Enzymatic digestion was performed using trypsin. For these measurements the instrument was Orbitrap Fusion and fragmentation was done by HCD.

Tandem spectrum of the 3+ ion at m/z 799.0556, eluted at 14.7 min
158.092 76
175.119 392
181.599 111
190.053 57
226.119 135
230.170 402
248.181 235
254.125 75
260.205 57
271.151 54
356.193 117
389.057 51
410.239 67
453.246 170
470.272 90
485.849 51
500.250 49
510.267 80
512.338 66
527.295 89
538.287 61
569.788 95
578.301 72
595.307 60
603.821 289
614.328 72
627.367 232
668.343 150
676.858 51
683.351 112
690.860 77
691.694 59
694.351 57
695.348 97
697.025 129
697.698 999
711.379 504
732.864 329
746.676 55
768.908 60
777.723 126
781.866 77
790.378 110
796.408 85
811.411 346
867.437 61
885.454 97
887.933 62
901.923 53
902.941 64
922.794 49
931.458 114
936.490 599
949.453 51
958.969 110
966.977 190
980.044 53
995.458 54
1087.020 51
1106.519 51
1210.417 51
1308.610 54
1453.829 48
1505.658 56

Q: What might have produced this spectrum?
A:
- (ac)-M(ox)DPGK(tmt)DEENRPQPSGPPTR	0.99

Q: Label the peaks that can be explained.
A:
175.119,y1+ +R
470.272,y4+ +PPT
527.295,y5+ +G
614.328,y6+ +S
711.379,y7+ +P
356.193,y7++
936.490,y9+ +PQ
603.821,y11++ +NR
668.343,y12++ +E
732.864,y13++ +E
790.378,y14++ +D
697.698,y17+++ +PGK(tmt)
190.053,b1+ +(ac)-M(ox)
158.092,y1-NH3+
453.246,y4-NH3+
510.267,y5-NH3+
694.351,y7-NH3+
538.287,y10-NH3++
595.307,y11-NH3++
781.866,y14-NH3++
867.437,b6-CH4SO+
777.723,precursor-CH4SO+++
512.338,int PGK(tmt)
627.367,int DPGK(tmt)
885.454,int PGK(tmt)DEE
230.170,intact tag